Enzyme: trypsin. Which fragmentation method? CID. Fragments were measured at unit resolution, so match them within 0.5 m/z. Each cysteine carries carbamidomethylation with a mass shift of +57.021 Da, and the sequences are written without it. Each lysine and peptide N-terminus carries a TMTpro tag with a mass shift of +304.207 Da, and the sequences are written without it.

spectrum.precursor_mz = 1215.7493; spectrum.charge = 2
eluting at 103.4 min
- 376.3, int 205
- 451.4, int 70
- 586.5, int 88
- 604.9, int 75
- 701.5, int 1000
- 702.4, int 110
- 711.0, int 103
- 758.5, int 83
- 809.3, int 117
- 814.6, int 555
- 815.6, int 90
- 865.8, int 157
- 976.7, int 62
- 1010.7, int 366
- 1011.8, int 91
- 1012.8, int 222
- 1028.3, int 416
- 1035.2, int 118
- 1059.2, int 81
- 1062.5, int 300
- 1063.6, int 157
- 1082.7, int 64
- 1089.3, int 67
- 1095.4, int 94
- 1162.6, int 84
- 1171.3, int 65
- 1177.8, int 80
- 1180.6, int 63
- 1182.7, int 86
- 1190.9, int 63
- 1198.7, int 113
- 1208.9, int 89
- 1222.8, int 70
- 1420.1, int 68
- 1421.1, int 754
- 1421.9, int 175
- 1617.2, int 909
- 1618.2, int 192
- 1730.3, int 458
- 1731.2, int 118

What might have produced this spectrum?
1. APLDIPVPDPVKEK | very strong

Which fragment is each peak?
376.3 (b1), 451.4 (y1), 586.5 (b3), 701.5 (b4), 702.4 (b4 iso1), 711.0 (y7^2+), 809.3 (y9^2+), 814.6 (b5), 815.6 (b5 iso1), 865.8 (y10^2+), 1010.7 (b7), 1011.8 (b7 iso1), 1012.8 (y3), 1028.3 (y13^2+), 1190.9 (y5-H2O), 1208.9 (y5), 1222.8 (b9), 1421.1 (y7), 1421.9 (y7 iso1), 1617.2 (y9), 1618.2 (y9 iso1), 1730.3 (y10), 1731.2 (y10 iso1)

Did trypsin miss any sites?
1 skipped, after K12.

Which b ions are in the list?
b1, b3, b4, b5, b7 and b9.

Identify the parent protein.
Proteasome activator complex subunit 1 (PSME1, Q06323), residues 59 to 72.

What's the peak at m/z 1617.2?
The peak at m/z 1617.2 belongs to y9, i.e. the last 9 residues (PVPDPVKEK), charge 1+.